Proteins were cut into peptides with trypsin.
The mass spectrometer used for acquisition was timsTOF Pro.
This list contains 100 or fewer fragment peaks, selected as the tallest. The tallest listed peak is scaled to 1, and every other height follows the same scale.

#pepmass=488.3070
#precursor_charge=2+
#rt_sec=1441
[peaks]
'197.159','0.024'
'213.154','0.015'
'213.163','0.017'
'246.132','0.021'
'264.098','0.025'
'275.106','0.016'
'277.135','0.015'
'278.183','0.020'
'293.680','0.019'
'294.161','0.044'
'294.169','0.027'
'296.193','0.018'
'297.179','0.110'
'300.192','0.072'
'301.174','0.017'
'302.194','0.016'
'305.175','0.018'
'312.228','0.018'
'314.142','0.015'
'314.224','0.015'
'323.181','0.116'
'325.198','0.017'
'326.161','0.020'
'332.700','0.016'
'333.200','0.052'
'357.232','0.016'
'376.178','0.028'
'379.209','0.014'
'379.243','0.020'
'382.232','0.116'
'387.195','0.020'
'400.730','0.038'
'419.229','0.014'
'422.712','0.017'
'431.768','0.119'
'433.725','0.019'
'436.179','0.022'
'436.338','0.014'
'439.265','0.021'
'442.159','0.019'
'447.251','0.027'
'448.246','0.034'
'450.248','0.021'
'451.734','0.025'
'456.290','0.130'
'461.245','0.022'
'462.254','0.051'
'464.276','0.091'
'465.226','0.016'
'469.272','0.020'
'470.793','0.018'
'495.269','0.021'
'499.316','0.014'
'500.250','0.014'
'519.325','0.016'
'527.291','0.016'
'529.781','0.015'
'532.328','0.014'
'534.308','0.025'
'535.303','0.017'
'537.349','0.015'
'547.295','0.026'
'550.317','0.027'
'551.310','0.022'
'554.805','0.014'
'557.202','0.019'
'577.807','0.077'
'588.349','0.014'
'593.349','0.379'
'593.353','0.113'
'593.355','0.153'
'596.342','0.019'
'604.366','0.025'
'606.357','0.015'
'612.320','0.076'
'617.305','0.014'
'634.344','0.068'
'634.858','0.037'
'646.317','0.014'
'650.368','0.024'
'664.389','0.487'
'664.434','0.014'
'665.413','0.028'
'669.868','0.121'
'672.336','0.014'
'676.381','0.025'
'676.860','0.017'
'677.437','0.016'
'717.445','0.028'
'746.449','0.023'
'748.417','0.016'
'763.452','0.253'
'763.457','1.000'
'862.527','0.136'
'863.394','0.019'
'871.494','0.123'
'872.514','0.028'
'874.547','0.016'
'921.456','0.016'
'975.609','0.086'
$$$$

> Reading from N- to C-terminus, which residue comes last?
Leucine or isoleucine, L/I.

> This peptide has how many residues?
Length: 9 residues.

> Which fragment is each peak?
b2 = 213.16, int HR = 294.17, y5 2+ = 297.18, y3 = 300.19, b3 = 312.23, int RPA = 325.20, y6 2+ = 332.70, y7 2+ = 382.23, y8 2+ = 431.77, y4-NH3 = 439.27, y4 = 456.29, int AHRP = 462.25, int VAHR = 464.28, y5 = 593.35, y6 = 664.39, y7 = 763.46, y8 = 862.53, precursor = 975.61

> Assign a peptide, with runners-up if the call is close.
IVVAHRPAL (99%)

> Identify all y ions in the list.
y3, y4, y5, y6, y7 and y8.

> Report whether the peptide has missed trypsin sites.
The peptide contains none.

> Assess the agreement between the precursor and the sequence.
m/z calculated: 488.3085. Resulting error: -3.2 ppm.

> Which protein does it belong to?
Type I secretion protein CdzA, transmembrane ATPase/peptidase (cdzA, A0A0H3C646), residues 686 to 694.